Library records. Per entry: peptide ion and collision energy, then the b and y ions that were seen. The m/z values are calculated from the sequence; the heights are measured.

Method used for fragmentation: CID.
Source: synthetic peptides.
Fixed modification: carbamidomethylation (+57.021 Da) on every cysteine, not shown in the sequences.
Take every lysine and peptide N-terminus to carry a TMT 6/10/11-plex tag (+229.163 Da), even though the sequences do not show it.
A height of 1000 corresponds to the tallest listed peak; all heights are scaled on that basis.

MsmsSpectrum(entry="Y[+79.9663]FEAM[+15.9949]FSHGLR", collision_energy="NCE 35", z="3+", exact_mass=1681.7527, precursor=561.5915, peaks={
    175.119: (110, "y1"),
    241.645: (190, "y4²⁺"),
    285.161: (150, "y5²⁺"),
    288.203: (40, "y2"),
    345.224: (500, "y3"),
    358.696: (410, "y6²⁺"),
    432.213: (280, "y7²⁺"),
    467.732: (800, "y8²⁺"),
    473.200: (50, "b1"),
    482.283: (660, "y4"),
    532.253: (40, "y9²⁺"),
    569.315: (690, "y5"),
    605.787: (40, "y10²⁺"),
    620.268: (160, "b2"),
    669.775: (180, "b8²⁺"),
    698.286: (150, "b9²⁺"),
    716.384: (970, "y6"),
    749.311: (1000, "b3"),
    754.828: (230, "b10²⁺"),
    820.348: (880, "b4"),
    863.419: (90, "y7"),
    934.456: (20, "y8"),
    967.383: (330, "b5"),
    1114.452: (50, "b6"),
    1201.484: (10, "b7")
})

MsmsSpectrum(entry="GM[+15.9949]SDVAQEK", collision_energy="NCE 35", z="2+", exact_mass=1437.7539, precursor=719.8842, peaks={
    376.276: (400, "y1"),
    636.286: (600, "b4"),
    704.414: (400, "y4"),
    803.482: (1000, "y5"),
    1063.493: (200, "b8")
})

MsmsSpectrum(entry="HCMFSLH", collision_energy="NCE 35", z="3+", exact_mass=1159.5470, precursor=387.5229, peaks={
    156.077: (520, "y1"),
    184.118: (110, "b1²⁺"),
    252.134: (40, "y4²⁺"),
    264.134: (820, "b2²⁺"),
    269.161: (50, "y2"),
    317.655: (130, "y5²⁺"),
    329.654: (340, "b3²⁺"),
    356.193: (240, "y3"),
    367.229: (870, "b1"),
    397.670: (290, "y6²⁺"),
    403.188: (220, "b4²⁺"),
    446.704: (360, "b5²⁺"),
    503.261: (1000, "y4"),
    527.260: (530, "b2"),
    634.302: (190, "y5"),
    658.300: (70, "b3"),
    794.332: (30, "y6"),
    892.401: (40, "b5")
})

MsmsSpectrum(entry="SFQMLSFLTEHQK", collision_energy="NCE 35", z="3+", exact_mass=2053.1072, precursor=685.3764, peaks={
    317.202: (37, "b1"),
    321.200: (476, "y3²⁺"),
    376.276: (792, "y1"),
    385.722: (37, "y4²⁺"),
    436.245: (98, "y5²⁺"),
    464.271: (49, "b2"),
    492.787: (122, "y6²⁺"),
    504.334: (1000, "y2"),
    566.322: (110, "y7²⁺"),
    592.329: (390, "b3"),
    609.838: (61, "y8²⁺"),
    641.393: (1000, "y3"),
    666.380: (85, "y9²⁺"),
    723.370: (390, "b4"),
    731.900: (24, "y10²⁺"),
    770.436: (366, "y4"),
    775.897: (232, "b11²⁺"),
    795.929: (24, "y11²⁺"),
    836.454: (366, "b5"),
    839.927: (610, "b12²⁺"),
    869.463: (85, "y12²⁺"),
    871.484: (622, "y5"),
    923.486: (439, "b6"),
    984.568: (146, "y6"),
    1070.554: (293, "b7"),
    1131.636: (49, "y7"),
    1183.638: (232, "b8"),
    1218.668: (61, "y8"),
    1284.686: (85, "b9"),
    1413.729: (195, "b10")
})

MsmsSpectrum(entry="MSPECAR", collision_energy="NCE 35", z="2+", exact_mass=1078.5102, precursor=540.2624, peaks={
    175.119: (200, "y1"),
    246.156: (60, "y2"),
    268.118: (10, "y4²⁺"),
    316.645: (30, "y5²⁺"),
    360.161: (40, "y6²⁺"),
    361.211: (400, "b1"),
    406.187: (690, "y3"),
    448.243: (650, "b2"),
    535.229: (20, "y4"),
    545.295: (40, "b3"),
    632.282: (500, "y5"),
    674.338: (1000, "b4"),
    719.314: (760, "y6"),
    834.369: (390, "b5"),
    905.406: (410, "b6")
})

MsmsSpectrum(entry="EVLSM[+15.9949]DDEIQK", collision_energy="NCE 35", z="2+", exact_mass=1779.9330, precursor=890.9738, peaks={
    359.213: (400, "b1"),
    376.276: (290, "y1"),
    431.248: (10, "y5²⁺"),
    458.281: (510, "b2"),
    504.334: (300, "y2"),
    571.365: (560, "b3"),
    617.418: (330, "y3"),
    658.397: (260, "b4"),
    711.871: (10, "y10²⁺"),
    746.461: (950, "y4"),
    805.433: (60, "b5"),
    861.488: (1000, "y5"),
    920.460: (380, "b6"),
    976.515: (250, "y6"),
    1035.487: (510, "b7"),
    1123.550: (100, "y7"),
    1164.529: (190, "b8"),
    1210.582: (380, "y8"),
    1277.613: (180, "b9"),
    1323.666: (260, "y9"),
    1405.672: (180, "b10"),
    1422.735: (200, "y10")
})

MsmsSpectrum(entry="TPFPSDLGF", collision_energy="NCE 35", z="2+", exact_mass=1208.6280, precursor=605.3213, peaks={
    223.108: (136, "y2"),
    331.218: (91, "b1"),
    336.192: (91, "y3"),
    451.219: (91, "y4"),
    575.339: (1000, "b3"),
    635.304: (500, "y6"),
    759.424: (91, "b5"),
    874.451: (364, "b6"),
    879.425: (91, "y8"),
    987.535: (409, "b7"),
    1044.556: (273, "b8")
})

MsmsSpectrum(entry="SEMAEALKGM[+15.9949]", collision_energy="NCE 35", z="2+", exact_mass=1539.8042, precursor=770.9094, peaks={
    317.202: (40, "b1"),
    446.245: (170, "b2"),
    447.252: (10, "y6²⁺"),
    577.285: (120, "b3"),
    580.333: (80, "y3"),
    648.322: (130, "b4"),
    659.876: (1000, "b8²⁺"),
    688.386: (420, "b9²⁺"),
    693.417: (70, "y4"),
    764.454: (10, "y5"),
    777.365: (220, "b5"),
    848.402: (170, "b6"),
    893.496: (60, "y6"),
    961.486: (170, "b7"),
    964.534: (60, "y7"),
    1095.574: (90, "y8"),
    1224.617: (30, "y9"),
    1318.744: (50, "b8")
})